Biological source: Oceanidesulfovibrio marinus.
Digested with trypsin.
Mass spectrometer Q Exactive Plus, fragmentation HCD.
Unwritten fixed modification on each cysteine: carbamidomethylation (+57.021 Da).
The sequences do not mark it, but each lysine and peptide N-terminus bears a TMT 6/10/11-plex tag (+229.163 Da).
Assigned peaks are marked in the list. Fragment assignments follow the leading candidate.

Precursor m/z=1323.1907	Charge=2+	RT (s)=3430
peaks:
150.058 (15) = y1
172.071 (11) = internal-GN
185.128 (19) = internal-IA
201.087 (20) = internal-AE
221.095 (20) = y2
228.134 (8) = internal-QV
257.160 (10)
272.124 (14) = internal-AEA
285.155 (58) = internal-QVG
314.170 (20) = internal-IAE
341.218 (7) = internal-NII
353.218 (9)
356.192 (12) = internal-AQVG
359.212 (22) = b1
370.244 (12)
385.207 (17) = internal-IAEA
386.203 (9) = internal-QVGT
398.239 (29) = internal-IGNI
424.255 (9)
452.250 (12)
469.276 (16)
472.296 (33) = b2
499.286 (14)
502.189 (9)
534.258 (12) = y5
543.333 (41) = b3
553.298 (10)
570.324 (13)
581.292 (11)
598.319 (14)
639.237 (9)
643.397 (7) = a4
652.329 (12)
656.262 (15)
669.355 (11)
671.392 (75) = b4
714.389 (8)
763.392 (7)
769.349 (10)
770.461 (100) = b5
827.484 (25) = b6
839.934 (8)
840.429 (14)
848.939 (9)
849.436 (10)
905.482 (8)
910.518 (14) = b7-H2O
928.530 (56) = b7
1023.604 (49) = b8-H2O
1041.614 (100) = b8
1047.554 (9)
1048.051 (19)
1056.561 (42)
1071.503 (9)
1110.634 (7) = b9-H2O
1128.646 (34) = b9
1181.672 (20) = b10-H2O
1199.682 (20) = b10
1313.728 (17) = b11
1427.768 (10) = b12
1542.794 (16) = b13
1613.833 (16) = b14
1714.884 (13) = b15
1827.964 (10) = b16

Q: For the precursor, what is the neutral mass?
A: 2644.367 Da = 2 × (m/z − 1.00728).

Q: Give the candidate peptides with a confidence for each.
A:
1. EIAQVGTISANNDATIGNIIAEAM, almost certain